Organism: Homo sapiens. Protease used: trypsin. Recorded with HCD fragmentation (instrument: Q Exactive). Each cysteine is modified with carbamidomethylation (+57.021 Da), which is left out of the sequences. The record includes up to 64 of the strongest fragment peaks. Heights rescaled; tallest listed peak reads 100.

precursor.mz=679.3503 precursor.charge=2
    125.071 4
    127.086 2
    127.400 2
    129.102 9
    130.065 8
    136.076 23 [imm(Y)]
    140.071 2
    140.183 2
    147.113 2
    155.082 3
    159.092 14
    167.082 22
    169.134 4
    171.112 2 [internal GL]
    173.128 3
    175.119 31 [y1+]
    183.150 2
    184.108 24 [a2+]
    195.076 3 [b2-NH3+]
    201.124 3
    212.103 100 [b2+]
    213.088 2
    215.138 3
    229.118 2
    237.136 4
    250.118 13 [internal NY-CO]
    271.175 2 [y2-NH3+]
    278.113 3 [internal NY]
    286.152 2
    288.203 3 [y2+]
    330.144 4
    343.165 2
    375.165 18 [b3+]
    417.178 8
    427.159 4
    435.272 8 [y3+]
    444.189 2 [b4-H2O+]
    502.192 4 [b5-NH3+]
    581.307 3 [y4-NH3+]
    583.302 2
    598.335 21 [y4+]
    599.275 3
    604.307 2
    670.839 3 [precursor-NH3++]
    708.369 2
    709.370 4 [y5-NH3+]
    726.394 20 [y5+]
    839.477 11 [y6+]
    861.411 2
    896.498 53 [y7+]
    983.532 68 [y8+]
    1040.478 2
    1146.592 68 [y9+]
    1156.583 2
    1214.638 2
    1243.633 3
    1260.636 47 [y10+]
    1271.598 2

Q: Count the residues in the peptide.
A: 11 residues in total.

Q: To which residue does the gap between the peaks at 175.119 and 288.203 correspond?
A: The interval measures 113.084 and matches leucine or isoleucine (L/I), residue mass 113.084.

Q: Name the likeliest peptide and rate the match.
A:
1) PNYSGLQYFLR, probability 99%

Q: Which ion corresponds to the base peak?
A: You are looking at b2+ at m/z 212.103, which corresponds to the first 2 residues (PN), charge 1+.

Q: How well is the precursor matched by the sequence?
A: The expected m/z is 679.3486, making the error +2.5 ppm.

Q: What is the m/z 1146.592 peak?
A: You are looking at y9+ at m/z 1146.592, which corresponds to the last 9 residues (YSGLQYFLR), charge 1+.

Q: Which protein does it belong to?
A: Gamma-crystallin D (CRYGD, P07320), residues 49 to 59.